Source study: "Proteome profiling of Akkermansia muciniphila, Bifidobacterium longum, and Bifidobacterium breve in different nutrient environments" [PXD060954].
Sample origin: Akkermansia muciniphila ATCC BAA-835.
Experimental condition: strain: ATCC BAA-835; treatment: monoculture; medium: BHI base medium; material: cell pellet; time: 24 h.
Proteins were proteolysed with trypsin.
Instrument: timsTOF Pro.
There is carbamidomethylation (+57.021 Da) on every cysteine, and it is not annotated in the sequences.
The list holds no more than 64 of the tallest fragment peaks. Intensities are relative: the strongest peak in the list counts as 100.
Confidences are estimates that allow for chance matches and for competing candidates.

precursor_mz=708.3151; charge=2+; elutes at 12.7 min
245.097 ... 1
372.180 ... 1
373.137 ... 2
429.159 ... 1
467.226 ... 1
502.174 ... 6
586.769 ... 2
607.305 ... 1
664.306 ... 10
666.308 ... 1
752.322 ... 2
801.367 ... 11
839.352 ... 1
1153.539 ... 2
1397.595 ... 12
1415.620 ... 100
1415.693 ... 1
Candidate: NEEELHSLECR
Posterior probability: 0.99
PTMs: only the fixed ones
Calculated monoisotopic mass: 1414.6147 Da
Protein's organism: Akkermansia muciniphila
Peptide ends: one end was not made by the enzyme
Order taken from the database: N1-E2, L8-R11
Assigned peaks: 373.137 (b3), 467.226 (int ELHS), 502.174 (b4), 586.769 (y9²⁺), 664.306 (y5), 752.322 (b6), 801.367 (y6), 839.352 (b7), 1415.620 (parent)